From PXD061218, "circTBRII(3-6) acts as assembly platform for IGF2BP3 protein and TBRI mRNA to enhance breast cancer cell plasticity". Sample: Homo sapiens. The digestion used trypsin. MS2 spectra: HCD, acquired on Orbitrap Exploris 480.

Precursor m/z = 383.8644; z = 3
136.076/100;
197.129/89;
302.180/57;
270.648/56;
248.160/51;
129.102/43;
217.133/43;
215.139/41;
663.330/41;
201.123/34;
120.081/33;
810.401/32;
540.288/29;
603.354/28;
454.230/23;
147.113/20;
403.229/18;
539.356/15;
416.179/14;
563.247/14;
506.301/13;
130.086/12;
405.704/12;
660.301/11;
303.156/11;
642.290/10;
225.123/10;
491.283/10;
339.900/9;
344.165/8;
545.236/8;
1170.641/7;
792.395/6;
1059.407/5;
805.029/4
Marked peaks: imm(F) = 120.081; y1-H2O = 129.102; y1-NH3 = 130.086; y1 = 147.113; a2 = 215.139; b2-H2O = 225.123; y2 = 248.160; y8 3+ = 303.156; y7 2+ = 405.704; int. GDKD = 416.179; y8 2+ = 454.230; y4 = 491.283; int. PFGDKD = 660.301; y6 = 663.330; y7-H2O = 792.395; y7 = 810.401
Shortlist:
  ELPFGDKDTK, 99%
Calculated mass: 1148.5714 Da
Intensity explained: 40%
Bonds covered: 6 of 9
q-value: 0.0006
Species: Homo sapiens
Neutral mass: 1148.571 Da